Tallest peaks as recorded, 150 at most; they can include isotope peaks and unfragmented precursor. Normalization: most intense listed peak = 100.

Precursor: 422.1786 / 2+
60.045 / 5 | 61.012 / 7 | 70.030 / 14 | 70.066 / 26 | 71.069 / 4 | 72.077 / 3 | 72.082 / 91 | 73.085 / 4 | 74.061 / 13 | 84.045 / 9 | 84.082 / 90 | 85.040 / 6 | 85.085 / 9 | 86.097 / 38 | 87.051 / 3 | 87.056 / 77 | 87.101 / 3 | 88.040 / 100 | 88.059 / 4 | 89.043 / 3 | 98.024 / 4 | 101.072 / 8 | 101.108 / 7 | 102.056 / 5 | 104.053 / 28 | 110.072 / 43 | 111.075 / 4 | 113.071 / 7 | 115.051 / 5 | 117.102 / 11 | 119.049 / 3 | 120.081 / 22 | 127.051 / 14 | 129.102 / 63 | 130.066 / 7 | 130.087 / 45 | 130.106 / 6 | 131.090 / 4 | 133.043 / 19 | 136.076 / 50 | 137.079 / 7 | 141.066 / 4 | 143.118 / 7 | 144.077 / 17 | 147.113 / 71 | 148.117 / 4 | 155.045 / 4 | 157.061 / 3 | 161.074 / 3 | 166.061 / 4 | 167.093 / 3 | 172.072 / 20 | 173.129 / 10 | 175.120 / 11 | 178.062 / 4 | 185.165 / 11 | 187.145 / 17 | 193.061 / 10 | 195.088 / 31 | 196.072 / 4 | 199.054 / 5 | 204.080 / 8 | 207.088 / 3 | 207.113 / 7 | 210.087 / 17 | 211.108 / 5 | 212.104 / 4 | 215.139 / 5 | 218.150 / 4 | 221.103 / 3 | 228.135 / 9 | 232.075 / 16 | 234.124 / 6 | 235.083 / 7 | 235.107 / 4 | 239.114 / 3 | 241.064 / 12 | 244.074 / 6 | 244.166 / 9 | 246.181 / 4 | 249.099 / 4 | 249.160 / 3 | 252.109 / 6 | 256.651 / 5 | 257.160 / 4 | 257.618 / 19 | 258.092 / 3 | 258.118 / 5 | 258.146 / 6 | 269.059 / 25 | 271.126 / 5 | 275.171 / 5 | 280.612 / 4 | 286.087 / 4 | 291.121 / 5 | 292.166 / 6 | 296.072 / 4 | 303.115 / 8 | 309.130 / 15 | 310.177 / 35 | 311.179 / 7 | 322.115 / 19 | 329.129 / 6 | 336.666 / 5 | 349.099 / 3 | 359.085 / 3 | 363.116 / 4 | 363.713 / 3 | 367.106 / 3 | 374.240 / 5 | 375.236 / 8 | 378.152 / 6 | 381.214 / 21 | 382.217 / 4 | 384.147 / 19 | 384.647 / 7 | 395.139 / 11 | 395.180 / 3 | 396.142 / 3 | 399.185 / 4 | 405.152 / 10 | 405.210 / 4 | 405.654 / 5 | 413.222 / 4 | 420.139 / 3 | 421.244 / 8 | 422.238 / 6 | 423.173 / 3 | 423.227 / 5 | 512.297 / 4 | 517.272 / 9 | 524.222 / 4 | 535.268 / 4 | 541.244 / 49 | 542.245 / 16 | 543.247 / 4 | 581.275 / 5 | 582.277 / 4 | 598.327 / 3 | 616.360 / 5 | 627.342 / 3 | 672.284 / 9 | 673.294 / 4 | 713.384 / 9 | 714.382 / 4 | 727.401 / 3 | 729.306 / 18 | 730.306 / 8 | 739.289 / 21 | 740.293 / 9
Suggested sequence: NGMC[Carbamidomethyl]AYK [secure]
Modifications: carbamidomethylation on C4
Molecular formula: C34H54N10O11S2
Mass error: +1.4 ppm
Matched intensity: 42%
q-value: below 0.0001
Neutral mass: 842.343 Da
Interpreted peaks:
imm. K-NH3 84.082
imm. K-NH3+i 85.085
a(1) 87.056
a(1)+i 88.059
imm. K 101.108
imm. M 104.053
y(1)-H2O 129.102
y(1)-NH3 130.087
y(1)-H2O+i 130.106
y(1)-NH3+i 131.090
imm. C(cam) 133.043
imm. Y 136.076
imm. Y+i 137.079
a(2) 144.077
y(1) 147.113
y(1)+i 148.117
b(2)-NH3 155.045
b(2) 172.072
y(4)^2 271.126
b(3)-NH3 286.087
y(2)-H2O 292.166
b(3) 303.115
y(2) 310.177
y(2)+i 311.179
int. GMC[Carbamidomethyl] 349.099
int. MC[Carbamidomethyl]A 363.116
y(3) 381.214
y(3)+i 382.217
int. C[Carbamidomethyl]AY 395.139
int. C[Carbamidomethyl]AY+i 396.142
int. GMC[Carbamidomethyl]A 420.139
y(4)-NH3 524.222
y(4) 541.244
y(4)+i 542.245
y(4)+2i 543.247
y(5) 672.284
y(6) 729.306
y(6)+i 730.306

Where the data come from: Digested with trypsin. Peptide fragmentation: HCD.